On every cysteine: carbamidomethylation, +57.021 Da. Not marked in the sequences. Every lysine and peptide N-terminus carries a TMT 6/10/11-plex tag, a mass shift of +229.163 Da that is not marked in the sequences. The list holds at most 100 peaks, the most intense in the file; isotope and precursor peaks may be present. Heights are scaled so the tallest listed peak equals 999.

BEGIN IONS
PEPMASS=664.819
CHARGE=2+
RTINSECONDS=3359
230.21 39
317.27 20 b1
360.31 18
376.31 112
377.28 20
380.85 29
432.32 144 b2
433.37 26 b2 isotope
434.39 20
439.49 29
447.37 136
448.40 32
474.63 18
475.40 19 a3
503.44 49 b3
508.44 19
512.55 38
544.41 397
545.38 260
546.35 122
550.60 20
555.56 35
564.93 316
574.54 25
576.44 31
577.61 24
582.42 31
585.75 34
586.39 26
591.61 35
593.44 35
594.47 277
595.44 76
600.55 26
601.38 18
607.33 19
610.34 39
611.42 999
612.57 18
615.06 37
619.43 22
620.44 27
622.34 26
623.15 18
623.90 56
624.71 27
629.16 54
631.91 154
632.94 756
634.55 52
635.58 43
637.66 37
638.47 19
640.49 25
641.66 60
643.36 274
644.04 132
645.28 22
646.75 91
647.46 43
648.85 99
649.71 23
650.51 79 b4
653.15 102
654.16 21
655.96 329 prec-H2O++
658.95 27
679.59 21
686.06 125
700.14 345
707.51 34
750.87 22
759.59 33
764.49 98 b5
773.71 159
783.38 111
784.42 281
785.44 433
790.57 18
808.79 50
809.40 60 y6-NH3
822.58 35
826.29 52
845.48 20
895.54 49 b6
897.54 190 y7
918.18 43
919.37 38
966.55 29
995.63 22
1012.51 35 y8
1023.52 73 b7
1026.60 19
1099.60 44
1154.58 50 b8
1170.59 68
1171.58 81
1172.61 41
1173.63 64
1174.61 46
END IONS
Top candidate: SDAFNMQMR [probable, 90%]
Modifications: only the fixed ones
Explained intensity: 13%
Bonds covered: 8 of 8
Stretches of unproven order: none

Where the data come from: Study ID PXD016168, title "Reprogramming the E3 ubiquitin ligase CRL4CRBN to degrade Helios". The sample was obtained from Homo sapiens. The sample: run type: fraction series; strain: Jurkat; material: cells; health: T-cell acute lymphoblastic leukemia cell line; time: 4 hours; tmt channels: vehicle (DMSO) x3, ALV1 1 µM, ALV2 1 µM; fraction: 22. Protease used: trypsin. Acquisition: CID on Orbitrap Fusion Lumos. Fragments were measured at unit resolution, so match them within 0.5 m/z.